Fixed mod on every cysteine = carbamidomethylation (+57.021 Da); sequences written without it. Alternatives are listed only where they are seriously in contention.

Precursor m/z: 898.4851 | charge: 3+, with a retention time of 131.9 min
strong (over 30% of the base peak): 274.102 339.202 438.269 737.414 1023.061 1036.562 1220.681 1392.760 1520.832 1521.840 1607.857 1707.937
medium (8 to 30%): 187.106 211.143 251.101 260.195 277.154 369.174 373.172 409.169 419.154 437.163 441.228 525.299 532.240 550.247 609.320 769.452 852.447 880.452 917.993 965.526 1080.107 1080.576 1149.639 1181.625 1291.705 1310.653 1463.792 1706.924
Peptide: VSADYLPLQVSGATAAIALDKYGELK
ID confidence: 0.99
Modifications: none
Precursor mass error: +0.4 ppm
Cleavages seen: 18 of 25
Protein match: PTGR3 (MEDL_757, A0A8S3PQQ4)
Position in protein: 120-145
Protein's organism: Mytilus edulis
Order not shown by the fragments: V1-S2, A3-D4, Y5-L6, P7-L8, Y22-E24, L25-K26
Assigned peaks: 187.11 (b2), 211.14 (internal-LP), 260.20 (y2), 274.10 (internal-SAD), 277.15 (internal-YL), 339.20 (internal-PLQ), 373.17 (b4), 437.16 (internal-SADY), 438.27 (internal-PLQV), 525.30 (internal-PLQVS), 609.32 (y5), 737.41 (y6), 852.45 (y7), 917.99 (y18²⁺), 965.53 (y8), 1023.06 (y20²⁺), 1036.56 (y9), 1149.64 (y10), 1220.68 (y11), 1291.71 (y12), 1392.76 (y13), 1463.79 (y14), 1520.83 (y15), 1521.84 (y15 13C), 1607.86 (y16), 1706.92 (y17), 1707.94 (y17 13C)

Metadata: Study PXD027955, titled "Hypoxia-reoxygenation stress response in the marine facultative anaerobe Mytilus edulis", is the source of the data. Material from Mytilus edulis was analysed. Digestive gland mitochondria; Pro-Q Diamond phosphoprotein enrichment; short SDS-PAGE, in-gel reduction, alkylation, trypsin digestion, StageTip cleanup; nano-LC reversed phase ESI-MS/MS on Q Exactive Plus, label-free. Sample details: material: digestive gland mitochondria; extract: phosphoprotein enrichment; treatment: hypoxia-reoxygenation (10 min anoxia, 15 min reoxygenation). The digest was prepared with trypsin.